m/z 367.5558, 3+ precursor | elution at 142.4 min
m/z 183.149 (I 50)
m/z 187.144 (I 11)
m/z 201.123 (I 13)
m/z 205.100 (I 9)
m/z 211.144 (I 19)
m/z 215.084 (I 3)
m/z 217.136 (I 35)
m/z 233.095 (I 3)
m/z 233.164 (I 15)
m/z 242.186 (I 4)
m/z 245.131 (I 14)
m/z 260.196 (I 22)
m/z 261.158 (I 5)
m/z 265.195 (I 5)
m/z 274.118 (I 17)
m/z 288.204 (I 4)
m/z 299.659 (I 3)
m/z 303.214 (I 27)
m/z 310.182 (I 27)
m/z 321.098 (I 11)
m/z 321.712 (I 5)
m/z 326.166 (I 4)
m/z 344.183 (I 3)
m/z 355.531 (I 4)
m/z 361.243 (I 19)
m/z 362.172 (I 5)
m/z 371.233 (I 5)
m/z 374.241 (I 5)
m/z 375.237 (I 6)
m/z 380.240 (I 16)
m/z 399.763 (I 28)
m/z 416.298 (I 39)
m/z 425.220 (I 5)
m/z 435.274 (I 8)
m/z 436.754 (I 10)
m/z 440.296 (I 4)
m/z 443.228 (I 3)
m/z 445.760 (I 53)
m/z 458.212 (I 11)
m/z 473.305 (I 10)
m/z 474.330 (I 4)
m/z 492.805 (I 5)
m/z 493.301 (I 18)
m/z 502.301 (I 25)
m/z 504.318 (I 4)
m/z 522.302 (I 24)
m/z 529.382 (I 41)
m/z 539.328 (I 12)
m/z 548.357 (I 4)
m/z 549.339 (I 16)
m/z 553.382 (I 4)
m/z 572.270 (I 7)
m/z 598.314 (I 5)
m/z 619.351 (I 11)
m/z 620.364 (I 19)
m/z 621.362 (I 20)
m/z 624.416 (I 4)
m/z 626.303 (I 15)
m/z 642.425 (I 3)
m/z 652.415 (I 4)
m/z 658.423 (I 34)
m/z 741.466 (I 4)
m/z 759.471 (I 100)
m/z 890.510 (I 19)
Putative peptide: PLMTELLKR - secure
PTMs: none | Molecular formula: C49H89N13O13S | Calculated monoisotopic mass: 1099.6424 Da | Precursor error: +2.9 ppm | Backbone bonds with an ion: 7 of 8 | Stretches of unproven order: K8-R9
Marked peaks:
* 759.471 = y6
* 445.760 = y7^2
* 183.149 = a2
* 529.382 = y4
* 416.298 = y3
* 217.136 = internal LM-28
* 658.423 = y5
* 303.214 = y2
* 502.301 = y8^2
* 890.510 = y7
* 211.144 = b2
* 493.301 = y8-18^2
* 380.240 = y6^2
* 245.131 = internal LM
* 436.754 = y7-18^2
* 205.100 = internal MT-28
* 572.270 = b5
* 425.220 = b4-18
* 265.195 = y4^2
* 371.233 = y6-18^2
* 242.186 = internal LK
* 741.466 = y6-18
* 443.228 = b4
* 215.084 = internal MT-18
* 344.183 = internal TEL
* 233.095 = internal MT
Another precursor seems to contribute: DWRPAITIK (3+, m/z 367.22): y2 260.196, y3 361.243, b3 458.212, y4 474.330, b5 626.303

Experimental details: Species: Homo sapiens. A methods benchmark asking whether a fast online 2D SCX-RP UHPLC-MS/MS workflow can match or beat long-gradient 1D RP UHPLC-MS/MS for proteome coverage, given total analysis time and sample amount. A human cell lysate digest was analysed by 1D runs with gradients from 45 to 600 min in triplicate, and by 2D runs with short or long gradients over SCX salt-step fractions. Experimental condition: material: cell lysate tryptic digest; method: 1D RP UHPLC-MS/MS, 480 min gradient. The proteins underwent trypsin digestion. Peptides were fragmented with HCD.